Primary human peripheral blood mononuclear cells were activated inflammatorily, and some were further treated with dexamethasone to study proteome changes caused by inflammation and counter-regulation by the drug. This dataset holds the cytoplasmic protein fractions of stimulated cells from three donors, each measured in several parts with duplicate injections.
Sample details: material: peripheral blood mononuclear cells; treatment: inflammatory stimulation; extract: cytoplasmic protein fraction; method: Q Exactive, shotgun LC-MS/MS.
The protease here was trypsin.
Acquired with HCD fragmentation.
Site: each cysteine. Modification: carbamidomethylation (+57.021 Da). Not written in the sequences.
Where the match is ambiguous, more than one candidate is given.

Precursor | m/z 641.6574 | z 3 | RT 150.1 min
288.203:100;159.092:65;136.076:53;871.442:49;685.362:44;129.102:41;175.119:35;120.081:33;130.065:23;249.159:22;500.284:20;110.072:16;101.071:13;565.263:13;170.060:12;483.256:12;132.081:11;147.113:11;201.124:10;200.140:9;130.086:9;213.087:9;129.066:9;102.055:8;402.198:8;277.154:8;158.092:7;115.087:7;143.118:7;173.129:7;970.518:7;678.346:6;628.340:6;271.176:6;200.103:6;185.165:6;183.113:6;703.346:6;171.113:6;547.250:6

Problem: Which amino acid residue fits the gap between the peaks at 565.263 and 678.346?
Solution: Difference 113.083, in line with leucine or isoleucine (L/I) (residue mass 113.084).

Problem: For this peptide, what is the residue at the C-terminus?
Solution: R, arginine.

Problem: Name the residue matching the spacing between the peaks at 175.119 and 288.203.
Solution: That is a gap of 113.084, so it matches leucine or isoleucine (L/I) (residue mass 113.084).

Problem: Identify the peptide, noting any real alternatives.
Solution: IYSSNISSTVWGQPDIR, 99%

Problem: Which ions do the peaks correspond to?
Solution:
mz,ion
101.071,immonium Q
136.076,immonium Y
158.092,y(1)-NH3
159.092,immonium W
173.129,internal IS-CO
175.119,y(1)
183.113,internal IS-H2O
201.124,internal IS
213.087,internal PD
249.159,a(2)
271.176,y(2)-NH3
277.154,b(2)
288.203,y(2)
402.198,internal SSNI
483.256,y(4)-NH3
500.284,y(4)
547.250,b(5)-H2O
565.263,b(5)
628.340,y(5)
678.346,b(6)
685.362,y(6)
871.442,y(7)
970.518,y(8)

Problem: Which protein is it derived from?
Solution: Cis-aconitate decarboxylase (ACOD1, A6NK06), residues 59 to 75.

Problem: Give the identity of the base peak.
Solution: At m/z 288.203: y(2), corresponding to the last 2 residues (IR), charge 1+.